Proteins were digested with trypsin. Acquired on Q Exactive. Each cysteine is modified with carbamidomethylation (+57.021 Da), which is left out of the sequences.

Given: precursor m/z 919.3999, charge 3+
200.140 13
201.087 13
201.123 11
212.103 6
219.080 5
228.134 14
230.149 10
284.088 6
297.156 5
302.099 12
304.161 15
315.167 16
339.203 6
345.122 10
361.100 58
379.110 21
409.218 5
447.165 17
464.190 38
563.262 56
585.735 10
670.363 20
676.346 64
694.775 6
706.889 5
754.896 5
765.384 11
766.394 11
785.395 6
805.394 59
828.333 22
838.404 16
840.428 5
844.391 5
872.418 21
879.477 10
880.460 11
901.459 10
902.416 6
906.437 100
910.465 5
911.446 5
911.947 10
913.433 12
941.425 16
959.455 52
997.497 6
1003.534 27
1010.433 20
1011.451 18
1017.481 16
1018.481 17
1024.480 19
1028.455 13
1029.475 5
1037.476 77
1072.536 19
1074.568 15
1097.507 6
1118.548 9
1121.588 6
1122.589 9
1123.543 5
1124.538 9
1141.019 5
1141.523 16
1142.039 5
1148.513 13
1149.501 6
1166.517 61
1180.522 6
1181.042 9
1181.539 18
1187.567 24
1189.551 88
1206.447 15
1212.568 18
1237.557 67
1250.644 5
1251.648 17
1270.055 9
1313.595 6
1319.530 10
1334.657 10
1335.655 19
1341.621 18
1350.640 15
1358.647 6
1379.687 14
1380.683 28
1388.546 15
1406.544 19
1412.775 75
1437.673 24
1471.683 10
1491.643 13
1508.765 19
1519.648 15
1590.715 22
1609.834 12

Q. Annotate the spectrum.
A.
mz,ion
304.161,y2 +ER
464.190,y3 +C
563.262,y4 +V
676.346,y5 +L
805.394,y6 +E
906.437,y7 +T
1037.476,y8 +M
1166.517,y9 +E
1237.557,y10 +A
1350.640,y11 +I
1437.673,y12 +S
911.446,y15 2+ +RDI
1017.481,y17 2+ +PD
1097.507,y18 2+ +C
1141.019,y19 2+ +S
1189.551,y20 2+ +P
219.080,b2 +MS
379.110,b3 +C
1206.447,b10
1319.530,b11 +I
1406.544,b12 +S
1519.648,b13 +I
447.165,y3-NH3
1148.513,y9-H2O
1149.501,y9-NH3
1180.522,y20-H2O 2+
1181.042,y20-NH3 2+
361.100,b3-H2O
1388.546,b12-H2O
694.775,b12-H2O 2+
1491.643,a13
201.087,int. AE
201.123,int. IS
345.122,int. SCP
911.947,y15 2+ M+1
1181.539,y20-NH3 2+ M+1

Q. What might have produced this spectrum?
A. MSCPSCPDRDISIAEMTELVCER
ID confidence: almost certain

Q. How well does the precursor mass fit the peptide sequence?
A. Since the calculated m/z is 919.3987, the error works out to +1.3 ppm.